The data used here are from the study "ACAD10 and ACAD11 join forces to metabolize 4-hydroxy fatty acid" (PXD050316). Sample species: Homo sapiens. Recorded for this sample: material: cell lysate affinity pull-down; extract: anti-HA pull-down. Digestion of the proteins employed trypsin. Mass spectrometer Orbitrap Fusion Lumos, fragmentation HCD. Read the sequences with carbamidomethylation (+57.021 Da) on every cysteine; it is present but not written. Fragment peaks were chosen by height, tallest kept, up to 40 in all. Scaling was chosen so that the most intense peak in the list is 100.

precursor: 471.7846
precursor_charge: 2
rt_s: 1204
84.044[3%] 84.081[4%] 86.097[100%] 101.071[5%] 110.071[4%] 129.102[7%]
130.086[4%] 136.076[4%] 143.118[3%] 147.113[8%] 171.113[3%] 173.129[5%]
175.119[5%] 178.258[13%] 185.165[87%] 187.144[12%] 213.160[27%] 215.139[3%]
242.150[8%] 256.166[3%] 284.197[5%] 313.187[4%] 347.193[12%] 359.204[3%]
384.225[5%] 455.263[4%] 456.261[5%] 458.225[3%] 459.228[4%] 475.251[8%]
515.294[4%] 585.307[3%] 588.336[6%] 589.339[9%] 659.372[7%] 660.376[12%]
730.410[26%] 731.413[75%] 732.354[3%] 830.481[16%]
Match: IVAAIQAEK, very high
Error: +0.1 ppm | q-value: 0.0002 | Neutral mass: 941.555 Da | Peptide ends: one end was not made by the enzyme | Order taken from the database: I1-V2, A7-E8
Peaks accounted for: 84.044 is imm E-H2O, 84.081 is imm K-NH3, 86.097 is imm L/I, 101.071 is imm Q, 129.102 is y1-H2O, 130.086 is y1-NH3, 143.118 is internal VA-CO, 147.113 is y1, 171.113 is internal VA, 185.165 is a2, 213.160 is b2, 242.150 is internal IQ, 256.166 is internal AAI, 284.197 is b3, 313.187 is internal AIQ, 347.193 is y3, 384.225 is internal AAIQ, 458.225 is y4-NH3, 475.251 is y4, 588.336 is y5, 659.372 is y6, 730.410 is y7